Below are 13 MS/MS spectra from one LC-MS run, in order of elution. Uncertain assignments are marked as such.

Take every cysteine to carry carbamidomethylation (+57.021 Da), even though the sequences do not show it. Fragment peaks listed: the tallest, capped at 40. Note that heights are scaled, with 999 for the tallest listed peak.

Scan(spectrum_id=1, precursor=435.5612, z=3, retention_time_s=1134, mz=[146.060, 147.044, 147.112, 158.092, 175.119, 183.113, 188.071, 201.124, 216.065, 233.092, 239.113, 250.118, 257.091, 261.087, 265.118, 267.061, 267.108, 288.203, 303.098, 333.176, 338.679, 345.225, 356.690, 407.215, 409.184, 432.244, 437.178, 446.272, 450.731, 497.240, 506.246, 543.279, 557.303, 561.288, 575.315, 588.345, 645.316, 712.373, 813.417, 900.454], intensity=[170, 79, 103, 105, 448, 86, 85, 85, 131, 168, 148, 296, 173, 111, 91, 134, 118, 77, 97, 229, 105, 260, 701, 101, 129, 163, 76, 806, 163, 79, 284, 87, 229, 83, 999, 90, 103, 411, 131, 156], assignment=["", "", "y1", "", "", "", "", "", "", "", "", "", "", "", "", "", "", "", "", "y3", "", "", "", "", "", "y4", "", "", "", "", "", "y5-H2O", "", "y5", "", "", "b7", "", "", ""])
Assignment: KVGGSSEVEVGEK
P(correct): 90%
Modifications: none
Organism: Madurella mycetomatis
Precursor neutral mass: 1303.662 Da

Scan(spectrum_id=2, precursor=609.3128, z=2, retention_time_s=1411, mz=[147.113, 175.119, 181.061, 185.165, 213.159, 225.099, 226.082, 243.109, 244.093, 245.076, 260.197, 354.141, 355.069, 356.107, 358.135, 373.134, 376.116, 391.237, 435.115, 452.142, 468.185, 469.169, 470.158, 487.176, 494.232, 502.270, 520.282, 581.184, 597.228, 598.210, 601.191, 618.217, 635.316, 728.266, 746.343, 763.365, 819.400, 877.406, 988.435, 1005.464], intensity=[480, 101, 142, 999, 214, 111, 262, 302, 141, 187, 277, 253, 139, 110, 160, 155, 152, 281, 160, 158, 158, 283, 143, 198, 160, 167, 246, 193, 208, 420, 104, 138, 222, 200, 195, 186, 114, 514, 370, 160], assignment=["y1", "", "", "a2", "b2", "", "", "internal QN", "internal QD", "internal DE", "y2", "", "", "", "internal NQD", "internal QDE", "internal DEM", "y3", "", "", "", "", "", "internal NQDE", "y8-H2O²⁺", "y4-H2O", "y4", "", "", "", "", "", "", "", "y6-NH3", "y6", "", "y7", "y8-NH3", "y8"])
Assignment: LVQNQDEMIK
P(correct): 99%
Modifications: none
Organism: Madurella mycetomatis
Precursor neutral mass: 1216.611 Da

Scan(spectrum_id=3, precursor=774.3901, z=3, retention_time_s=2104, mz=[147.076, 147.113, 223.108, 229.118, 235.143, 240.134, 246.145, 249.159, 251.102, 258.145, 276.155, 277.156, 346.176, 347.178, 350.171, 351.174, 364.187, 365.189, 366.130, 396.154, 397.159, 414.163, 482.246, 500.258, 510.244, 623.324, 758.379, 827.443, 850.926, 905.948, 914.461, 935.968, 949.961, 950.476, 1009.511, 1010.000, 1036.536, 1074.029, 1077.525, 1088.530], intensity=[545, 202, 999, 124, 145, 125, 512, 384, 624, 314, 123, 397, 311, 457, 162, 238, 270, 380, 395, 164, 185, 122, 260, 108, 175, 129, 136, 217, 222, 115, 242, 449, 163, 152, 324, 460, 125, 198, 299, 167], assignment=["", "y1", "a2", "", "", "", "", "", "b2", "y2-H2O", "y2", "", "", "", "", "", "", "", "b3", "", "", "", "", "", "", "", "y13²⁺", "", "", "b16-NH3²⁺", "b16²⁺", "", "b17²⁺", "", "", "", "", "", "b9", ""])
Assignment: SYDLVIDRDSPRPGQQAFEK
P(correct): 90%
Modifications: none
Organism: Madurella mycetomatis
Precursor neutral mass: 2320.148 Da

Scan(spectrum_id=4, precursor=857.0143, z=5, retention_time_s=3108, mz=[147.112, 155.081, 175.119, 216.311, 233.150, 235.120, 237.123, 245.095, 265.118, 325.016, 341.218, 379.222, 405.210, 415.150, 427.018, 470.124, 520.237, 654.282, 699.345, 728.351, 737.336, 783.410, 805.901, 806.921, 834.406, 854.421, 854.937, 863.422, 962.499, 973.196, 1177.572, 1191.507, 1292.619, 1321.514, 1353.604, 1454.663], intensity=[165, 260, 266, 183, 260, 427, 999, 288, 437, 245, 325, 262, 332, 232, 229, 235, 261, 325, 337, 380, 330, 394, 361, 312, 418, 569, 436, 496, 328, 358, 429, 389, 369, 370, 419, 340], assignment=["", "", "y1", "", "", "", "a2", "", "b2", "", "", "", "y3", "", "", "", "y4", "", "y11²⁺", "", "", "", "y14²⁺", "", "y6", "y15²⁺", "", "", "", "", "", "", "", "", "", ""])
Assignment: TYILQNEHGQIDETHSVSAGLDYPGVGPELSHWKDTER selected as M+2
P(correct): 60%
Precursor neutral mass: 4280.035 Da (M+2 peak)

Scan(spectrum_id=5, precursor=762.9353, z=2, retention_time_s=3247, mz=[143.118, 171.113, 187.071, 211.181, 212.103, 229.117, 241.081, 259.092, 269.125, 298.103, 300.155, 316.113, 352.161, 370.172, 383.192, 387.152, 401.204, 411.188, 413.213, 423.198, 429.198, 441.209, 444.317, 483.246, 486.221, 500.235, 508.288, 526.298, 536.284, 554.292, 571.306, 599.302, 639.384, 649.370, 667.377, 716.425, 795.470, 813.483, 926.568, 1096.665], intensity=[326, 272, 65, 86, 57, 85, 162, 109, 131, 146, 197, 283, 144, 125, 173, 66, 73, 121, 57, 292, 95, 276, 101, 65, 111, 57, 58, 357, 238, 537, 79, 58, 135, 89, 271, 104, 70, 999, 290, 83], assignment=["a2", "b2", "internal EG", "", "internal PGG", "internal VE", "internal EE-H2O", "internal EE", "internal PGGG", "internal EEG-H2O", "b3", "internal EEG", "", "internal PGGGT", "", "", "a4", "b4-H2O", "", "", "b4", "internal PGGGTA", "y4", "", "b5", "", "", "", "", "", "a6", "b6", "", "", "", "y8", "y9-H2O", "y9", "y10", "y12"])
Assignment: AVEEGILPGGGTALIK
P(correct): 99%
Modifications: none
Organism: Madurella mycetomatis
Precursor neutral mass: 1523.856 Da

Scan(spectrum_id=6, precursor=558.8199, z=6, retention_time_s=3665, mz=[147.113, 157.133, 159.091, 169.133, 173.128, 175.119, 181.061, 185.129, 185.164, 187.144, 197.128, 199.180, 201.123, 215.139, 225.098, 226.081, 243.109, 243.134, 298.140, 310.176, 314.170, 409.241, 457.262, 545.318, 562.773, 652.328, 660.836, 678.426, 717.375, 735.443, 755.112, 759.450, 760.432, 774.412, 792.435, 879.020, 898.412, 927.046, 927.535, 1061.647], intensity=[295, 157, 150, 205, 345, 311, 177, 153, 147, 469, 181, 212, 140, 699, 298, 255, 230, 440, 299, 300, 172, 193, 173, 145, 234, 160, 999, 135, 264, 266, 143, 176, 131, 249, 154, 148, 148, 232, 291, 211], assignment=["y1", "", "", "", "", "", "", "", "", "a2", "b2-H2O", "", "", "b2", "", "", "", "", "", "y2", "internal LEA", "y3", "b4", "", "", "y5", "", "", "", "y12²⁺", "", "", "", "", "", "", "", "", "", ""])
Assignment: TLLEAIDSIEPPKRPTDKPLRLPLQDVYK selected as M+2
P(correct): 90%
Modifications: none
Organism: Madurella mycetomatis
Precursor neutral mass: 3346.876 Da (M+2 peak)

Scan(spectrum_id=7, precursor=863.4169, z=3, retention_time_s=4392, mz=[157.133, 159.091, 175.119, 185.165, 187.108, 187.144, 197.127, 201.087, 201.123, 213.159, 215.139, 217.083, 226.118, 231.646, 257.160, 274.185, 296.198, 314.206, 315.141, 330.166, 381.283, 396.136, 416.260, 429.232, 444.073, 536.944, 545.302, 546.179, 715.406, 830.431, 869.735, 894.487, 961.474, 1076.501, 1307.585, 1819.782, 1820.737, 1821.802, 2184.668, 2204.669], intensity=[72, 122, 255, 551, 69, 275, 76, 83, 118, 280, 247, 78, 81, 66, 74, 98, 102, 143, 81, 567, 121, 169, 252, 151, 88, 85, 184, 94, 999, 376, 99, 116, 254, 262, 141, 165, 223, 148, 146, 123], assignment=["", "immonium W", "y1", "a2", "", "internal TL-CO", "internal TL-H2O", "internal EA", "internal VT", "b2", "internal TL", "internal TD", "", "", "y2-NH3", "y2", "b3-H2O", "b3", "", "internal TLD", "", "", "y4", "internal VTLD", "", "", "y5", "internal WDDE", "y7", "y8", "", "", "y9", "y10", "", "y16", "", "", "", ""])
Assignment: IVTLDVKPWDDETDMDGLEAAVR
P(correct): 90%
Modifications: none
Organism: Madurella mycetomatis
Precursor neutral mass: 2587.229 Da

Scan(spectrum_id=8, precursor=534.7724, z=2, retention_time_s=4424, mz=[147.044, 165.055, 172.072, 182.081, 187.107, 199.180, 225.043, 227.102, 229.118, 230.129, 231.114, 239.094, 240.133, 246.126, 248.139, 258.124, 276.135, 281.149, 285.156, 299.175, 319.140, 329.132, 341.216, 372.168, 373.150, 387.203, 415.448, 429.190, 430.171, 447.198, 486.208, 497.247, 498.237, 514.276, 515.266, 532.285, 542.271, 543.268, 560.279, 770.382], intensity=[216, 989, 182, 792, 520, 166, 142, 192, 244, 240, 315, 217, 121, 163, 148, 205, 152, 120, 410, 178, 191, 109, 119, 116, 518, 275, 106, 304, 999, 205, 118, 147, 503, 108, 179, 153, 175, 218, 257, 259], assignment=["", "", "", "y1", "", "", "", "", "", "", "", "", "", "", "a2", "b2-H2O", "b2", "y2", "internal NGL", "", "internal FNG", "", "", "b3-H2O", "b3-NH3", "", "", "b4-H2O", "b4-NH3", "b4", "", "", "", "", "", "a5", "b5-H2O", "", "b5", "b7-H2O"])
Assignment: QFNGLIDVY
P(correct): 99%
Modifications: none
Organism: Madurella mycetomatis
Precursor neutral mass: 1067.530 Da

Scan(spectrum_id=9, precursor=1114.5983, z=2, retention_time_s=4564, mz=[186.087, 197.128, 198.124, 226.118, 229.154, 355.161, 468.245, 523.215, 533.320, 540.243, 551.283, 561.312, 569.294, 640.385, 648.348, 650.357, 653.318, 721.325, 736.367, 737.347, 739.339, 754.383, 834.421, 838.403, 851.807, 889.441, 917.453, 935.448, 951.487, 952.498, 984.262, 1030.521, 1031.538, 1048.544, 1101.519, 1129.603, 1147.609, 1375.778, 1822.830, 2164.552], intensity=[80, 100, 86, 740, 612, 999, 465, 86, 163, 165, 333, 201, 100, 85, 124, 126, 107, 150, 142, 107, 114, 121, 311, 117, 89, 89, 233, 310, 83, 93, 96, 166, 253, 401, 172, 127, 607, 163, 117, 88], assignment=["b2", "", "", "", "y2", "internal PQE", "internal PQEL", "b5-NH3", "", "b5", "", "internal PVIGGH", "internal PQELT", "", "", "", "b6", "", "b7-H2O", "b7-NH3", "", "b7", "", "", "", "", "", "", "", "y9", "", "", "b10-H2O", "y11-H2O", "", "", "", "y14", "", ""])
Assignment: ANPQELTVPVIGGHSGETIVPL
P(correct): 90%
Modifications: none
Organism: Madurella mycetomatis
Precursor neutral mass: 2227.182 Da

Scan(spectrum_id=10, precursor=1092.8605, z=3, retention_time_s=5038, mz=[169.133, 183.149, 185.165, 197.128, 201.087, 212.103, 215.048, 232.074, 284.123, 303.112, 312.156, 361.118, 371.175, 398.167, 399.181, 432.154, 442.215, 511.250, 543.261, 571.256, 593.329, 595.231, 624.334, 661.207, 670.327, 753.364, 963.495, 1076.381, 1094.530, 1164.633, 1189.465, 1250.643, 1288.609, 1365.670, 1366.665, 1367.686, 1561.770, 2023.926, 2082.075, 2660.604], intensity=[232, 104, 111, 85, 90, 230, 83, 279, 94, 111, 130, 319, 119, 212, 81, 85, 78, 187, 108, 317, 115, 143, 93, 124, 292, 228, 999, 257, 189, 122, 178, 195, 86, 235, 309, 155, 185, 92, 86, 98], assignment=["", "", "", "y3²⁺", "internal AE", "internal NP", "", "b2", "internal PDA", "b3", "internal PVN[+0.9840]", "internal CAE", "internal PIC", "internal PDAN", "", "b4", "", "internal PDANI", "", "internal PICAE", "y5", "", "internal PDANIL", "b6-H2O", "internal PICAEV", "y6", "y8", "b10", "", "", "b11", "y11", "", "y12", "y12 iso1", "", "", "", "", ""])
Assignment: ACAESCPDANILVISNPVN[+0.9840]STVPICAEVFK
P(correct): 90%
Modifications: deamidation on N19
Organism: Madurella mycetomatis
Precursor neutral mass: 3275.560 Da

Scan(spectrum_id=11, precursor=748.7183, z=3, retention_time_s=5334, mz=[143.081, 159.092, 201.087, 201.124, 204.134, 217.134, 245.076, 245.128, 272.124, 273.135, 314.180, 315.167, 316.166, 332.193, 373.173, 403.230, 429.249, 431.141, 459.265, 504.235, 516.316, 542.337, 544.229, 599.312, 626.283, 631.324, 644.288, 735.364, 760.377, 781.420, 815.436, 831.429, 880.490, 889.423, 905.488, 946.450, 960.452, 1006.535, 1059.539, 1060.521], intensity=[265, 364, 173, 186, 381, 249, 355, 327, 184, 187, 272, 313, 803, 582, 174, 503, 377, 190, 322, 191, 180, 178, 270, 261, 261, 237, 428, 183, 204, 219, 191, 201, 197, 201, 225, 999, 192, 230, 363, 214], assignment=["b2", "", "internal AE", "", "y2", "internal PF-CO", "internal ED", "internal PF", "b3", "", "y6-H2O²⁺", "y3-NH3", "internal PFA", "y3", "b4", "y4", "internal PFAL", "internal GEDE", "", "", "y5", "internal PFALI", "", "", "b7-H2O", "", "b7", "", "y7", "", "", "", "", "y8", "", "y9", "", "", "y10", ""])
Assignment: AAETN[+0.9840]GVPFALILGEDELAQGK
P(correct): 90%
Modifications: deamidation on N5
Organism: Madurella mycetomatis
Precursor neutral mass: 2243.133 Da

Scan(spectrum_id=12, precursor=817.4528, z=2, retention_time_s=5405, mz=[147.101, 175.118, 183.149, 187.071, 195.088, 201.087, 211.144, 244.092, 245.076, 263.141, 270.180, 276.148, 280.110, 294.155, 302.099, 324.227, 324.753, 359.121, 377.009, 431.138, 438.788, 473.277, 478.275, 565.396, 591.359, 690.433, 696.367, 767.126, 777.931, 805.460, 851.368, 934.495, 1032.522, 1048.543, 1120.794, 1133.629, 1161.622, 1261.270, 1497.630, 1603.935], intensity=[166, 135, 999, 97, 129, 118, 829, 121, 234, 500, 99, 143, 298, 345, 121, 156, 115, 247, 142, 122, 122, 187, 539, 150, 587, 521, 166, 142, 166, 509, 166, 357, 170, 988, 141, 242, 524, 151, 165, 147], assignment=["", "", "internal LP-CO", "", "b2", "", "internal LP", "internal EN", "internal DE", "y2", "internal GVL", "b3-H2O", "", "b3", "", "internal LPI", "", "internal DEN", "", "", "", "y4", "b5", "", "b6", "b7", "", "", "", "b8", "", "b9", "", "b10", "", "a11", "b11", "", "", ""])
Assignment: HGVLALVDENLPIIM
P(correct): 99%
Modifications: none
Organism: Madurella mycetomatis
Precursor neutral mass: 1632.891 Da

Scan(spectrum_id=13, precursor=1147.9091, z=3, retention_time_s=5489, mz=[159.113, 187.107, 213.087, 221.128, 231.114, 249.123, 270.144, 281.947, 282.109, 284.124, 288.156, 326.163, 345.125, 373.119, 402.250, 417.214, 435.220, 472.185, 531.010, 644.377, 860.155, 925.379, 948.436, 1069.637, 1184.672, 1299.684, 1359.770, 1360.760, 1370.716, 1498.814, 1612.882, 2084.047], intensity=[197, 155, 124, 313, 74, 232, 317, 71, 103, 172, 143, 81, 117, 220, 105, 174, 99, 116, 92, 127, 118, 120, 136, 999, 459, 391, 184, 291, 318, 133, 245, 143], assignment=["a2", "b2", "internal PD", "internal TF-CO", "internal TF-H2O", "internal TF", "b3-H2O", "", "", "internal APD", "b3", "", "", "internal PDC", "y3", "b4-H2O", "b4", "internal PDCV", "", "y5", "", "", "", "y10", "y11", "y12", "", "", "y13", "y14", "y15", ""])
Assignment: SVTFAPDCVGPEVEEIVNKADN[+0.9840]GGVVLLENLR
P(correct): 90%
Modifications: deamidation on N22
Organism: Madurella mycetomatis
Precursor neutral mass: 3440.705 Da

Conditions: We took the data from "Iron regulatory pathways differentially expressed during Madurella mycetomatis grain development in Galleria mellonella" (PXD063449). Biological source: Madurella mycetomatis. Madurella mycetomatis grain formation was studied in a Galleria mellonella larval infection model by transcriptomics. Mycelia grown 7 days in iron-deplete medium, ground in liquid nitrogen, SDS lysis, FASP tryptic digest; 250 ng peptides on Dionex RSLCnano with Q Exactive, 2 h 13 min gradient, Top15 DDA; Proteome Discoverer search. Sample details: strain: MM55; material: mycelia; treatment: iron limitation; time: 7 days; medium: iron-deplete yeast nitrogen base with glucose and glutamine, pH 6.5; extract: SDS lysate, FASP tryptic digest. Digestion enzyme: trypsin. MS2 spectra: HCD, acquired on Q Exactive.